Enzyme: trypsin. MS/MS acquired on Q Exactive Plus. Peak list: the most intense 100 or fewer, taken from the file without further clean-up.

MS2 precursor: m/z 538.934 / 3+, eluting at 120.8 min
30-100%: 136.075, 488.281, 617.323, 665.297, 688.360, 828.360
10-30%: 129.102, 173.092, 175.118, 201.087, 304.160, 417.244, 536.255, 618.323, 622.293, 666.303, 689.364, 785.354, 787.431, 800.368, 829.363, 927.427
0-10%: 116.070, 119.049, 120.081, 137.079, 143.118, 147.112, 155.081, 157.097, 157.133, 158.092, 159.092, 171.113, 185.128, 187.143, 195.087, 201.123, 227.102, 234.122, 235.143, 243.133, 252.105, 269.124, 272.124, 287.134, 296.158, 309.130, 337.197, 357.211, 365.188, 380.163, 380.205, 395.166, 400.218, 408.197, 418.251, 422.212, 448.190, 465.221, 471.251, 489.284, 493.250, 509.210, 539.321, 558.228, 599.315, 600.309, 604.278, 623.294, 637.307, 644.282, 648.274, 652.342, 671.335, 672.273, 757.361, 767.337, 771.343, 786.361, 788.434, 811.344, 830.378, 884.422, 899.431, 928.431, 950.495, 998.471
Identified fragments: 175.12 is y1 +R, 304.16 is y2 +E, 417.24 is y3 +L, 488.28 is y4 +A, 617.32 is y5 +E, 688.36 is y6 +A, 787.43 is y7 +V, 950.50 is y8 +Y, 157.10 is b1 +[+43.0058]-I, 408.20 is b4 +GGH, 465.22 is b5 +G, 536.26 is b6 +A, 665.30 is b7 +E, 828.36 is b8 +Y, 927.43 is b9 +V, 998.47 is b10 +A, 158.09 is y1-17, 287.13 is y2-17, 400.22 is y3-17, 471.25 is y4-17, 599.32 is y5-18, 671.34 is y6-17, 129.10 is a1, 380.21 is a4, 637.31 is a7, 800.37 is a8, 899.43 is a9, 143.12 is VA-28 internal, 157.13 is AL-28 internal, 171.11 is VA internal, 173.09 is AE-28 internal, 185.13 is AL internal, 195.09 is GH internal, 201.09 is AE internal, 243.13 is LE internal, 272.12 is AEA internal, 309.13 is GGHG internal, 395.17 is HGAE internal, 136.08 is immonium Y, 137.08 is immonium Y isotope, 418.25 is y3 isotope, 489.28 is y4 isotope, 618.32 is y5 isotope, 666.30 is b7 isotope, 689.36 is y6 isotope, 788.43 is y7 isotope, 829.36 is b8 isotope, 928.43 is b9 isotope
Ranking:
1. [+43.0058]-IGGHGAEYVAEALER (85%)
Elemental formula: C69H107N21O24
Observed mass: 1613.780 Da